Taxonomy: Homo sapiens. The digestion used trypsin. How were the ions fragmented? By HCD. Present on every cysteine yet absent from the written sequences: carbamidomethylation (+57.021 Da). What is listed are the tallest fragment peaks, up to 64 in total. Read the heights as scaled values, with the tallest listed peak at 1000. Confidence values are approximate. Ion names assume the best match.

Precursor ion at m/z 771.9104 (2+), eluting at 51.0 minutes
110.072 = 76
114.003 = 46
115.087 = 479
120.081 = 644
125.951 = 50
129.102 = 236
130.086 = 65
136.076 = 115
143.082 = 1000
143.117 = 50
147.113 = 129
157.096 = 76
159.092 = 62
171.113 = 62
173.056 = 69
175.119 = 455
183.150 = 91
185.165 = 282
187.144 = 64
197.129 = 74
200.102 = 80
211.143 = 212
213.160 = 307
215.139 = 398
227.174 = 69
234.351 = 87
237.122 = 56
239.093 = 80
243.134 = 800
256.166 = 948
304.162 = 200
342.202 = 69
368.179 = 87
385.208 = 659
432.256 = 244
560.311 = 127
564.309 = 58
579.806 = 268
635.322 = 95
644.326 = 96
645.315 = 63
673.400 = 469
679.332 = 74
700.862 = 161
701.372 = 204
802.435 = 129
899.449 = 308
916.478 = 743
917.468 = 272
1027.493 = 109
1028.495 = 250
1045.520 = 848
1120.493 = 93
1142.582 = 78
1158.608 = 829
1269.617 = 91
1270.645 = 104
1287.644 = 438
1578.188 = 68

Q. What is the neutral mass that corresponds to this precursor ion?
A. 1541.806 Da, where the mass equals 2 times (m/z − 1.00728).

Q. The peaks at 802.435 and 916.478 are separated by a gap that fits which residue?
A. The interval measures 114.043 and matches asparagine (N), residue mass 114.043.

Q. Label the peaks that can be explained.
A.
- 175.12: y1
- 304.16: y2
- 432.26: y3
- 560.31: y4
- 673.40: y5
- 802.44: y6
- 916.48: y7
- 1045.52: y8
- 1158.61: y9
- 579.81: y9(2+)
- 1287.64: y10
- 644.33: y10(2+)
- 700.86: y11(2+)
- 143.08: b1
- 256.17: b2
- 385.21: b3
- 899.45: y7-NH3
- 1028.50: y8-NH3
- 1270.65: y10-NH3
- 635.32: y10-H2O(2+)
- 115.09: a1
- 215.14: int(LE-CO)
- 243.13: int(LE)

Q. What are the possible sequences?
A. [Carbamyl]-VLELENELQKER
Certainty: 99%
Other candidates: none in contention